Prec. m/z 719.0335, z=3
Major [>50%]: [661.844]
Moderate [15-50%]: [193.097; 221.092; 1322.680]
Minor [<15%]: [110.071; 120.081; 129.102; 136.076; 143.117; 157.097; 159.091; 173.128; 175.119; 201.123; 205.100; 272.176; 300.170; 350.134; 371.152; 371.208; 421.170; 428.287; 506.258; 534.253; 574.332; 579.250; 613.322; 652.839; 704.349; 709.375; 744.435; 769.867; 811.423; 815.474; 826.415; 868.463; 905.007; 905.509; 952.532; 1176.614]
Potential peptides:
- GYEALWLPGTDHAGIATQVR: 0.99
Mods: none; Elemental formula: C97H147N27O29; Theoretical neutral mass: 2154.0858 Da; Explained intensity: 76%; Cleavages seen: 11 of 19; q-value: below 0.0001; Protein: Valine--tRNA ligase (valS, B2UMS7); Residues: 73-92; Organism: Akkermansia muciniphila; Order taken from the database: G1-Y2, W6-L7, G9-D11, G14-I15, A16-V19
Labelled peaks: y1 (175.119), y5 (574.332), y7 (744.435), y8 (815.474), y9 (952.532), y12^2 (613.322), y13 (1322.680), y13^2 (661.844), y15^2 (811.423), b2 (221.092), b3 (350.134), b4 (421.170), b5 (534.253), y13-H2O^2 (652.839), y14-H2O^2 (709.375), a2 (193.097), a5 (506.258), LW-CO internal (272.176), LW internal (300.170), ALW internal (371.208), PGTDHA internal (579.250), imm H (110.071), imm Y (136.076), imm W (159.091)

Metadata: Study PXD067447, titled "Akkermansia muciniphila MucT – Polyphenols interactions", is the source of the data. Organism: Akkermansia muciniphila ATCC BAA-835. Recorded for this sample: strain: MucT (ATCC BAA-835); material: cells; medium: basal medium; treatment: vehicle control; time: 12 h. Enzyme: trypsin. Spectra were recorded on Orbitrap Exploris 480 using HCD fragmentation.